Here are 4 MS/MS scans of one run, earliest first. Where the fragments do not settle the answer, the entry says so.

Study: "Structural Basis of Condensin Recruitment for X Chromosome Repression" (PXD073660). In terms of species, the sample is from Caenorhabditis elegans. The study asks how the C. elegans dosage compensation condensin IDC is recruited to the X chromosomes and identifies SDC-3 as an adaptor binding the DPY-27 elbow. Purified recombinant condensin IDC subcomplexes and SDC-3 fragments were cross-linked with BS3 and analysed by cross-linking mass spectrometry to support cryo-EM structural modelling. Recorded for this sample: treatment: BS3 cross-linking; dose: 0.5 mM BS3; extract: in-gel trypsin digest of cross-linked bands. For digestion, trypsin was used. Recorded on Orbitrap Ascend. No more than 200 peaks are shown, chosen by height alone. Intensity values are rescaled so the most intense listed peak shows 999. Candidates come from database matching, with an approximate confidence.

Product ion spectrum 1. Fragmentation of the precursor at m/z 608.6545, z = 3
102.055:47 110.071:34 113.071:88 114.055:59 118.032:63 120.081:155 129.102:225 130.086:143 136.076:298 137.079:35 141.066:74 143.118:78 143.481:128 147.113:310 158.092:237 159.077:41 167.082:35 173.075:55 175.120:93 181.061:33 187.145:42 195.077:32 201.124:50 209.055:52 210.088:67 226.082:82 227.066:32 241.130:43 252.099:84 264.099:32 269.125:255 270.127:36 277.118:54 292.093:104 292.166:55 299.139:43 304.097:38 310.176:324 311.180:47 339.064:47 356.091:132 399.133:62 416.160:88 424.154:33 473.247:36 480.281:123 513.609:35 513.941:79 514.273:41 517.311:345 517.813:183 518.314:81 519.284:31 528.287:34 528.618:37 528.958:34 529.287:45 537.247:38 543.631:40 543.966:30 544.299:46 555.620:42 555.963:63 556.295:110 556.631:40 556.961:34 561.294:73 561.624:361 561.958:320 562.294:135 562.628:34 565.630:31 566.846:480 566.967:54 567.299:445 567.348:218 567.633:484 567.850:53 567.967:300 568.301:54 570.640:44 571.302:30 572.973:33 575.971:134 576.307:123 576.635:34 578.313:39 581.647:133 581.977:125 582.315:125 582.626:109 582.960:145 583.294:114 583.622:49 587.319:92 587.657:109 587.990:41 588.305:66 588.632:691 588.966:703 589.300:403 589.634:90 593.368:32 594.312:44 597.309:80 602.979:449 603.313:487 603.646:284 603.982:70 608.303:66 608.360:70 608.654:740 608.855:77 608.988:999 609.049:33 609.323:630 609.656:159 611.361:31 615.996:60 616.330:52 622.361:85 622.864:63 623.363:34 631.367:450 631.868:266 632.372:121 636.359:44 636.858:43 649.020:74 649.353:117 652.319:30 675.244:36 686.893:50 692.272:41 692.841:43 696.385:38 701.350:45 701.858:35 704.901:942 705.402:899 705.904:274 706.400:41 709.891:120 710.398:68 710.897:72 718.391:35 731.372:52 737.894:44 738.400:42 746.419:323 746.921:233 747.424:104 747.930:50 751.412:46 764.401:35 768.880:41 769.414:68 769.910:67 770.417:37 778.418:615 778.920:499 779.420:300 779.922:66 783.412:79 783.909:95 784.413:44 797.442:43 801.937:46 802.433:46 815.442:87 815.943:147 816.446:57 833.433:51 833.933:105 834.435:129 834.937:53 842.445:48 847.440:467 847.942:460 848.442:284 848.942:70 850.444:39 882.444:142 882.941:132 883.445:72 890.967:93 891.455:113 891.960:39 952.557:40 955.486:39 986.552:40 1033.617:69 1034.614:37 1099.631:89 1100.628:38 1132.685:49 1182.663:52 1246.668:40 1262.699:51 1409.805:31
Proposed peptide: (+26)-NQM(ox)FEVGNRLLGIYK (medium, 70%)
Assigned peaks:
* 102.055 = Imm-E
* 113.071 = a(1)
* 120.081 = Imm-F
* 129.102 = y(1)-H2O
* 130.086 = y(1)-NH3
* 136.076 = Imm-Y
* 137.079 = Imm-Y isotope
* 141.066 = b(1)
* 147.113 = y(1)
* 241.130 = a(2)
* 252.099 = b(2)-NH3
* 269.125 = b(2)
* 270.127 = b(2) isotope
* 277.118 = int FE
* 292.166 = y(2)-H2O
* 310.176 = y(2)
* 311.180 = y(2) isotope
* 399.133 = b(3)-NH3
* 416.160 = b(3)
* 424.154 = int M(ox)FE
* 480.281 = y(4)
* 517.311 = y(9) 2+
* 517.813 = y(9) 2+ isotope
* 518.314 = y(9) 2+ 2nd isotope
* 519.284 = y(13) 3+
* 566.846 = y(10) 2+
* 567.348 = y(10) 2+ isotope
* 567.850 = y(10) 2+ 2nd isotope
* 587.319 = p-CH4SO 3+
* 587.657 = p-CH4SO 3+ isotope
* 587.990 = p-CH4SO 3+ 2nd isotope
* 593.368 = y(5)
* 602.979 = p-NH3 3+
* 603.313 = p-NH3 3+ isotope
* 603.646 = p-NH3 3+ 2nd isotope
* 603.982 = p-NH3 3+ 3rd isotope
* 608.654 = p 3+
* 608.988 = p 3+ isotope
* 609.323 = p 3+ 2nd isotope
* 609.656 = p 3+ 3rd isotope
* 622.361 = y(11)-H2O 2+
* 622.864 = y(11)-H2O 2+ isotope
* 623.363 = y(11)-H2O 2+ 2nd isotope
* 631.367 = y(11) 2+
* 631.868 = y(11) 2+ isotope
* 632.372 = y(11) 2+ 2nd isotope
* 675.244 = b(5)-NH3
* 692.272 = b(5)
* 692.841 = b(12)-NH3 2+
* 696.385 = y(12)-NH3 2+
* 701.350 = b(12) 2+
* 701.858 = b(12) 2+ isotope
* 704.901 = y(12) 2+
* 705.402 = y(12) 2+ isotope
* 705.904 = y(12) 2+ 2nd isotope
* 706.400 = y(12) 2+ 3rd isotope
* 746.419 = y(13)-CH4SO 2+
* 746.921 = y(13)-CH4SO 2+ isotope
* 747.424 = y(13)-CH4SO 2+ 2nd isotope
* 747.930 = y(13)-CH4SO 2+ 3rd isotope
* 769.414 = y(13)-H2O 2+
* 769.910 = y(13)-H2O 2+ isotope
* 770.417 = y(13)-H2O 2+ 2nd isotope
* 778.418 = y(13) 2+
* 778.920 = y(13) 2+ isotope
* 779.420 = y(13) 2+ 2nd isotope
* 779.922 = y(13) 2+ 3rd isotope
* 833.933 = y(14)-NH3 2+
* 834.435 = y(14)-NH3 2+ isotope
* 834.937 = y(14)-NH3 2+ 2nd isotope
* 842.445 = y(14) 2+
* 1033.617 = y(9)
* 1034.614 = y(9) isotope
* 1132.685 = y(10)

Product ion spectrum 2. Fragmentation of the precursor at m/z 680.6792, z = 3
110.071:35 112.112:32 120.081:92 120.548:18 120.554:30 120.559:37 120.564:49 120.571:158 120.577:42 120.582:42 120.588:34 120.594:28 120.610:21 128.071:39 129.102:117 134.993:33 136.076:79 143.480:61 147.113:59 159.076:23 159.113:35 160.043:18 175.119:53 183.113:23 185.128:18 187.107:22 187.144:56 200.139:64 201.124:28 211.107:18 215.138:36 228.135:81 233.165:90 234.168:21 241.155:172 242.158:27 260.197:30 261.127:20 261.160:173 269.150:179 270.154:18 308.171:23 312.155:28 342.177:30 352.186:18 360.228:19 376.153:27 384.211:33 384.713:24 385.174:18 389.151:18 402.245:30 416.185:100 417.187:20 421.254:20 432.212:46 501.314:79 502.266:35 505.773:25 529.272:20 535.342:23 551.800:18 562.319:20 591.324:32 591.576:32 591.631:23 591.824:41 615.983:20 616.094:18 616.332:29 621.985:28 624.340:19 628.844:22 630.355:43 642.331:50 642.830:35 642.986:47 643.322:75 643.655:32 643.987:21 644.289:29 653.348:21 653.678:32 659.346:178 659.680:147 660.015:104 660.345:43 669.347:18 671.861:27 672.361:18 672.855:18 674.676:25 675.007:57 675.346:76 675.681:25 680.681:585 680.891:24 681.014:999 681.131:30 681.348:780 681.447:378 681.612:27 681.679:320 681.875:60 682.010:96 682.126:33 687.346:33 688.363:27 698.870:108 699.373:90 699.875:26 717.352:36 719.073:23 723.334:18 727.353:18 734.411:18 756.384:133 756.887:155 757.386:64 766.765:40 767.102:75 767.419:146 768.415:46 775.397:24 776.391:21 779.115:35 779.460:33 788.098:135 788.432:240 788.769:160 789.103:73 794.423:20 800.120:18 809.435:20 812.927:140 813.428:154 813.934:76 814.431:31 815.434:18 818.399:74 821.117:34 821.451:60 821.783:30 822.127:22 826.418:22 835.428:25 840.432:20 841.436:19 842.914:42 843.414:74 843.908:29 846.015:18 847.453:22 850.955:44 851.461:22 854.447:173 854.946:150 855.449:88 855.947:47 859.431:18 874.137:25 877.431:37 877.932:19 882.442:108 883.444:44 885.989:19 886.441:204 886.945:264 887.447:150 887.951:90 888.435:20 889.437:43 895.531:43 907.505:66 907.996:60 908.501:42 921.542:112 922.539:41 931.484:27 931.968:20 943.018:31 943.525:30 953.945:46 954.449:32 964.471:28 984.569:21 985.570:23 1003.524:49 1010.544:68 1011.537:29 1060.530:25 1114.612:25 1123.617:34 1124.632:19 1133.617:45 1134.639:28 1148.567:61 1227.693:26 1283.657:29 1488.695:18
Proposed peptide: (+26)-IEM(ox)LDLC(cam)LKDHEVNIR (fairly high, 85%)
PTMs: an acetaldehyde adduct on the N-terminus, oxidation on M3 and carbamidomethylation on C7
Assigned peaks:
* 110.071 = Imm-H
* 112.112 = a(1)
* 175.119 = y(1)
* 241.155 = a(2)
* 242.158 = a(2) isotope
* 269.150 = b(2)
* 270.154 = b(2) isotope
* 352.186 = b(3)-CH4SO
* 376.153 = int M(ox)LD
* 384.211 = y(6) 2+
* 384.713 = y(6) 2+ isotope
* 389.151 = int DLC(cam)
* 402.245 = y(3)
* 416.185 = b(3)
* 417.187 = b(3) isotope
* 501.314 = y(4)
* 505.773 = y(8) 2+
* 529.272 = b(4)
* 562.319 = y(9) 2+
* 630.355 = y(5)
* 642.331 = y(10) 2+
* 642.830 = y(10) 2+ isotope
* 644.289 = b(5)
* 659.346 = p-CH4SO 3+
* 659.680 = p-CH4SO 3+ isotope
* 660.015 = p-CH4SO 3+ 2nd isotope
* 660.345 = p-CH4SO 3+ 3rd isotope
* 674.676 = p-H2O 3+
* 675.007 = p-NH3 3+
* 675.346 = p-NH3 3+ isotope
* 675.681 = p-NH3 3+ 2nd isotope
* 680.681 = p 3+
* 681.014 = p 3+ isotope
* 681.348 = p 3+ 2nd isotope
* 681.679 = p 3+ 3rd isotope
* 698.870 = y(11) 2+
* 699.373 = y(11) 2+ isotope
* 699.875 = y(11) 2+ 2nd isotope
* 756.384 = y(12) 2+
* 756.887 = y(12) 2+ isotope
* 757.386 = y(12) 2+ 2nd isotope
* 767.419 = y(6)
* 812.927 = y(13) 2+
* 813.428 = y(13) 2+ isotope
* 813.934 = y(13) 2+ 2nd isotope
* 814.431 = y(13) 2+ 3rd isotope
* 854.447 = y(14)-CH4SO 2+
* 854.946 = y(14)-CH4SO 2+ isotope
* 855.449 = y(14)-CH4SO 2+ 2nd isotope
* 855.947 = y(14)-CH4SO 2+ 3rd isotope
* 877.431 = y(14)-H2O 2+
* 877.932 = y(14)-H2O 2+ isotope
* 882.442 = y(7)
* 883.444 = y(7) isotope
* 886.441 = y(14) 2+
* 886.945 = y(14) 2+ isotope
* 887.447 = y(14) 2+ 2nd isotope
* 887.951 = y(14) 2+ 3rd isotope
* 1010.544 = y(8)
* 1123.617 = y(9)
* 1283.657 = y(10)

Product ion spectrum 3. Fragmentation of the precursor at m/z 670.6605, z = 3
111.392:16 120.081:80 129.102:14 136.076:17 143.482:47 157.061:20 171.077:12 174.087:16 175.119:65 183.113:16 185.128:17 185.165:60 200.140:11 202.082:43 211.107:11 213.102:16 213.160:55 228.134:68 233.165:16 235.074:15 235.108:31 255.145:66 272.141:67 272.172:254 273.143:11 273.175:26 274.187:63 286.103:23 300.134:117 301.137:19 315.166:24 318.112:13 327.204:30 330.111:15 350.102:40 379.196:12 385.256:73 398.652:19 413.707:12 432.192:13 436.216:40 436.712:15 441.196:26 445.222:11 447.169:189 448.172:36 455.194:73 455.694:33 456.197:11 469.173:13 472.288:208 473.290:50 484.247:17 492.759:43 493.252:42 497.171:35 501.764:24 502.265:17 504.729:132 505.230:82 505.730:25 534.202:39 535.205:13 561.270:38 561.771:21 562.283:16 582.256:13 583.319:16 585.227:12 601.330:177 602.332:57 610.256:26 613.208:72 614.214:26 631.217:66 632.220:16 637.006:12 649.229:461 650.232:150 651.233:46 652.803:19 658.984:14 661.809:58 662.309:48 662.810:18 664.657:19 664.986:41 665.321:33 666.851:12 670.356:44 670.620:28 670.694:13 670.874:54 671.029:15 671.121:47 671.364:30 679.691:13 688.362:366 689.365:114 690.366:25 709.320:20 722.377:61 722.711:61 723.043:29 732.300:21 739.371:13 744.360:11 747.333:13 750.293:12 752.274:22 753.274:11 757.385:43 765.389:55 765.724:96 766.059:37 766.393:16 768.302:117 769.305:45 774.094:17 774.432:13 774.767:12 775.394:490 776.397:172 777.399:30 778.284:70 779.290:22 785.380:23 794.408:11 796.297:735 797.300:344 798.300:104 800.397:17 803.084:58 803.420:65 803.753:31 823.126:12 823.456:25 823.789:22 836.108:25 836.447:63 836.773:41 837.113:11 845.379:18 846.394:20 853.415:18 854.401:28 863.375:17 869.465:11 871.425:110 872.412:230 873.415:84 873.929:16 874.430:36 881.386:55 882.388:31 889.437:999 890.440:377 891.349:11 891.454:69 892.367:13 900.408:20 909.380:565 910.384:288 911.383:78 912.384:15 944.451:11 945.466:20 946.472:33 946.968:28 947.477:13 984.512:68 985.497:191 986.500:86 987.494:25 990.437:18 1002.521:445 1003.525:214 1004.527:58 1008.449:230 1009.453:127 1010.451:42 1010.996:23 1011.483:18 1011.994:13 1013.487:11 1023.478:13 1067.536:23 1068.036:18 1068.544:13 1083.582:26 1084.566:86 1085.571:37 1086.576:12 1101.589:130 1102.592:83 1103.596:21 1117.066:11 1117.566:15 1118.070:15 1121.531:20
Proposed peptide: (+26)-SWM(ox)SDFIVLNSSESLPR (medium, 80%)
Assigned peaks:
* 120.081 = Imm-F
* 174.087 = int NS-CO
* 175.119 = y(1)
* 185.165 = int IV-CO
* 202.082 = int NS
* 213.160 = int IV
* 228.134 = y(4)-NH3 2+
* 235.074 = int M(ox)S
* 255.145 = y(2)-NH3
* 272.141 = a(2)
* 272.172 = y(2)
* 273.143 = a(2) isotope
* 273.175 = y(2) isotope
* 300.134 = b(2)
* 301.137 = b(2) isotope
* 315.166 = int LNS
* 327.204 = int VLN
* 350.102 = int M(ox)SD
* 379.196 = y(7)-H2O 2+
* 385.256 = y(3)
* 436.216 = y(8)-H2O 2+
* 436.712 = y(8)-NH3 2+
* 445.222 = y(8) 2+
* 447.169 = b(3)
* 448.172 = b(3) isotope
* 472.288 = y(4)
* 473.290 = y(4) isotope
* 492.759 = y(9)-H2O 2+
* 493.252 = y(9)-NH3 2+
* 497.171 = int M(ox)SDF
* 501.764 = y(9) 2+
* 502.265 = y(9) 2+ isotope
* 534.202 = b(4)
* 535.205 = b(4) isotope
* 583.319 = y(5)-H2O
* 585.227 = b(5)-CH4SO
* 601.330 = y(5)
* 602.332 = y(5) isotope
* 631.217 = b(5)-H2O
* 632.220 = b(5)-H2O isotope
* 649.229 = b(5)
* 650.232 = b(5) isotope
* 651.233 = b(5) 2nd isotope
* 664.657 = p-H2O 3+
* 664.986 = p-NH3 3+
* 665.321 = p-NH3 3+ isotope
* 688.362 = y(6)
* 689.365 = y(6) isotope
* 690.366 = y(6) 2nd isotope
* 732.300 = b(6)-CH4SO
* 757.385 = y(7)-H2O
* 768.302 = a(6)
* 769.305 = a(6) isotope
* 775.394 = y(7)
* 776.397 = y(7) isotope
* 777.399 = y(7) 2nd isotope
* 778.284 = b(6)-H2O
* 779.290 = b(6)-H2O isotope
* 796.297 = b(6)
* 797.300 = b(6) isotope
* 798.300 = b(6) 2nd isotope
* 845.379 = b(7)-CH4SO
* 871.425 = y(8)-H2O
* 872.412 = y(8)-NH3
* 873.415 = y(8)-NH3 isotope
* 881.386 = a(7)
* 882.388 = a(7) isotope
* 889.437 = y(8)
* 890.440 = y(8) isotope
* 909.380 = b(7)
* 910.384 = b(7) isotope
* 911.383 = b(7) 2nd isotope
* 912.384 = b(7) 3rd isotope
* 944.451 = b(8)-CH4SO
* 984.512 = y(9)-H2O
* 985.497 = y(9)-NH3
* 986.500 = y(9)-NH3 isotope
* 990.437 = b(8)-H2O
* 1002.521 = y(9)
* 1003.525 = y(9) isotope
* 1004.527 = y(9) 2nd isotope
* 1008.449 = b(8)
* 1009.453 = b(8) isotope
* 1010.451 = b(8) 2nd isotope
* 1083.582 = y(10)-H2O
* 1084.566 = y(10)-NH3
* 1085.571 = y(10)-NH3 isotope
* 1086.576 = y(10)-NH3 2nd isotope
* 1101.589 = y(10)
* 1102.592 = y(10) isotope
* 1103.596 = y(10) 2nd isotope
* 1121.531 = b(9)

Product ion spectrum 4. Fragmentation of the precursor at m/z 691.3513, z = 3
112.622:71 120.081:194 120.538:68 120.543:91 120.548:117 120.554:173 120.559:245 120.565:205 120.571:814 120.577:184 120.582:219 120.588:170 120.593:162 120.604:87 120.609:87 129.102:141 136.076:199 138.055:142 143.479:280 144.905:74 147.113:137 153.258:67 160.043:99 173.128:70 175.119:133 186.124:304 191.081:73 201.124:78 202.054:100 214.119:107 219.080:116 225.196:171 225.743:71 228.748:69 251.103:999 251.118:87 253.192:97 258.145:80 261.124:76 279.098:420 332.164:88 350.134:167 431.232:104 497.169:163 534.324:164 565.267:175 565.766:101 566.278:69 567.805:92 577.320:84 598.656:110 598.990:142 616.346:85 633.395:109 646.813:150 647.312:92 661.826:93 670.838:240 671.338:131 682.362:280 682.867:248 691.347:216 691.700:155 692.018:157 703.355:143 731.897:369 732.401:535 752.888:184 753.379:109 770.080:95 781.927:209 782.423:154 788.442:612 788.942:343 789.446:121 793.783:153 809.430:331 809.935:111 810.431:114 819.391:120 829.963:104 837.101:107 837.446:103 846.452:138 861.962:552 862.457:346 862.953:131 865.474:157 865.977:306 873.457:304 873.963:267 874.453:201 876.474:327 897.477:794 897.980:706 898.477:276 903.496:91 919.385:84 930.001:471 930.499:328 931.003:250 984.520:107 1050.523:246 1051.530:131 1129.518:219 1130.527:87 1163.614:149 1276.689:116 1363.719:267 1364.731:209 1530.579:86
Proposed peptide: unidentified